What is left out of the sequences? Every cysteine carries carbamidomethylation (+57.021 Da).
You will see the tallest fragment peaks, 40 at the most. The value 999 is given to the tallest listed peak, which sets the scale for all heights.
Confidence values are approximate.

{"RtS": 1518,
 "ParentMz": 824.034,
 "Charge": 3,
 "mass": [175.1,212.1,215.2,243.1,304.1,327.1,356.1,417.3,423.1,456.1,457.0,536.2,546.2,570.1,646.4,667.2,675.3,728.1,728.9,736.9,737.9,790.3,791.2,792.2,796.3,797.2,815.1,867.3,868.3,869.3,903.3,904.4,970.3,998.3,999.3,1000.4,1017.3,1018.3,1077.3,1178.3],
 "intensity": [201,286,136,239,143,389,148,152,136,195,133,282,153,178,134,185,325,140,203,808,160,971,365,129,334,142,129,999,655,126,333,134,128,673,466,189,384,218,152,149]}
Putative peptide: AVDHLMEAMPNDENIDEELER
Reliability: secure
Runners-up: none
PTMs: none; Calculated mass: 2469.0788 Da; Cleavages seen: 14 of 20; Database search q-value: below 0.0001; Source protein: Double-strand break repair protein (mre11, Q9XYZ4); Location: 494-514; Species: Drosophila melanogaster; Observed mass: 2469.080 Da; Order not fixed by the main ion series: A1-H4, P10-E13
Fragment assignments: 175.1 [y1] | 212.1 [b4++] | 304.1 [y2] | 417.3 [y3] | 423.1 [b4] | 536.2 [b5] | 546.2 [y4] | 667.2 [b6] | 675.3 [y5] | 736.9 [y12++] | 790.3 [y6] | 791.2 [y6 isotope] | 796.3 [b7] | 797.2 [b7 isotope] | 867.3 [b8] | 868.3 [b8 isotope] | 903.3 [y7] | 904.4 [y7 isotope] | 970.3 [a9] | 998.3 [b9] | 999.3 [b9 isotope] | 1017.3 [y8] | 1018.3 [y8 isotope]

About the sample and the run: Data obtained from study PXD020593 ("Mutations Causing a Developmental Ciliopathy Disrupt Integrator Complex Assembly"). Organisms in this study: Drosophila melanogaster and Homo sapiens. Sample conditions: strain: S2. The protease here was trypsin. The data come from Orbitrap Fusion. The fragment scans are low resolution (about ±0.5 m/z).